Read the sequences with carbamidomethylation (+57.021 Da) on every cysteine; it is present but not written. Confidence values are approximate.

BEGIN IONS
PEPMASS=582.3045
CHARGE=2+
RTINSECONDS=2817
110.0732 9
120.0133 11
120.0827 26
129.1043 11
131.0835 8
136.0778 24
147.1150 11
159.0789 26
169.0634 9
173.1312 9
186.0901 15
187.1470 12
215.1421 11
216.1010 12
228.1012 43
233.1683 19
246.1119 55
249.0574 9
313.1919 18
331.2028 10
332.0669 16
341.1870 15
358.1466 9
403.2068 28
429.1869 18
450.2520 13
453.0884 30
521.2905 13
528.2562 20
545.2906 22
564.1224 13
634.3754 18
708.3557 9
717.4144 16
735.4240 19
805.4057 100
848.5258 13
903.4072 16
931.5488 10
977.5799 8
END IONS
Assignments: 147.1150 [y1] | 708.3557 [y6] | 805.4057 [y7] | 403.2068 [y7++] | 159.0789 [b2] | 246.1119 [b3] | 129.1043 [y1-H2O] | 228.1012 [b3-H2O] | 341.1870 [b4-H2O] | 131.0835 [a2] | 358.1466 [int(PME)] | 429.1869 [int(PMEA)] | 528.2562 [int(PMEAV)]
Rank 1: TGSLPMEAVMK, almost certain, 99%
PTMs: none
Elemental formula: C49H86N12O16S2
Calculated mass: 1162.5726 Da
Matched intensity: 47%
Residues the ladder does not order: T1-G2, M6-M10

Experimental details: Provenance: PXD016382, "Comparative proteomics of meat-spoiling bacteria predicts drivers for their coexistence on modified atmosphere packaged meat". Experimental condition: material: bacterial cells; medium: meat simulation medium; time: exponential growth phase. Proteolysis was carried out with trypsin. The fragmentation method was HCD, and the measurements were made on Q Exactive HF-X.